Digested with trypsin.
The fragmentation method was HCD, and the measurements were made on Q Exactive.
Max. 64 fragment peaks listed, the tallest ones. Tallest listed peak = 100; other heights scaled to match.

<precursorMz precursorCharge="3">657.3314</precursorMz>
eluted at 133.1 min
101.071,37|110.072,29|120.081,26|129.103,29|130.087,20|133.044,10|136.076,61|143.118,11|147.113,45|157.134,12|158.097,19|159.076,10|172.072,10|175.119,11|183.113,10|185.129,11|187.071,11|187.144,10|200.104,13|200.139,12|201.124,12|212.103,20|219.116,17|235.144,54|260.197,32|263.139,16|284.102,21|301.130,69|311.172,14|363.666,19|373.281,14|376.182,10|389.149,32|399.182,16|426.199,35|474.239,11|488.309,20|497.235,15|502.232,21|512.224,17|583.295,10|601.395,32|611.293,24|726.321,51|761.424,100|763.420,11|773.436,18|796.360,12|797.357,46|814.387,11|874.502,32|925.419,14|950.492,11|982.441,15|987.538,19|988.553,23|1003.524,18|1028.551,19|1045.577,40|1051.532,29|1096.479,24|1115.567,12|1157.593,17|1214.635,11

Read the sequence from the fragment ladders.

At charge 3+, a precursor m/z of 657.3314 gives a neutral mass of 1968.972 Da.

With water plus a proton (19.018) as the starting point, the y ladder from the C-terminus reads:
y1 147.113: +128.095 = K
y2 260.197: +113.084 = L/I
y3 373.281: +113.084 = L/I
y4 488.309: +115.028 = D
y5 601.395: +113.086 = L/I
y6 761.424: +160.029 = C(+57.02)
y7 874.502: +113.078 = L/I
y8 988.553: +114.051 = N
y9 1045.577: +57.024 = G
End of the y ladder to MH+: 924.40 = an unassigned stretch

b series (read from the N-terminus; start 1.007, a proton):
b2 301.130: +300.123 = possibly H + Y, or N + W
b4 512.224: +211.094 = possibly N + P
b5 611.293: +99.069 = V
b6 726.321: +115.028 = D
b7 797.357: +71.036 = A
b8 925.419: +128.062 = Q
b9 982.441: +57.022 = G
b10 1096.479: +114.038 = N

Together the steps give [gap 300.123][gap 211.094]VDAQGNLC(cam)LDLLK, with each open stretch written as its mass. Any L could be I.

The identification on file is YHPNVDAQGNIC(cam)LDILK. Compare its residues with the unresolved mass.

The gap of 300.123 is YH, calculated 300.122.
The gap of 211.094 is PN, calculated 211.096.
The whole peptide comes to 1968.973 Da, against 1968.972 measured.

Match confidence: 0.99
Peaks accounted for: {"101.07": "imm. Q", "110.07": "imm. H", "129.10": "y1-H2O", "130.09": "y1-NH3", "133.04": "imm. C(cam)", "136.08": "imm. Y", "147.11": "y1", "159.08": "int DA-CO", "172.07": "int GN", "187.07": "int DA", "187.14": "y3++", "200.10": "int AQ", "212.10": "int PN", "260.20": "y2", "301.13": "b2", "311.17": "int PNV", "363.67": "b6++", "373.28": "y3", "389.15": "int C(cam)LD", "399.18": "b7++", "426.20": "int PNVD", "488.31": "y4", "497.24": "int PNVDA", "502.23": "int IC(cam)LD", "512.22": "b4", "583.30": "a5", "601.40": "y5", "611.29": "b5", "726.32": "b6", "761.42": "y6", "797.36": "b7", "874.50": "y7", "925.42": "b8", "982.44": "b9", "988.55": "y8", "1028.55": "y9-NH3", "1045.58": "y9", "1096.48": "b10"}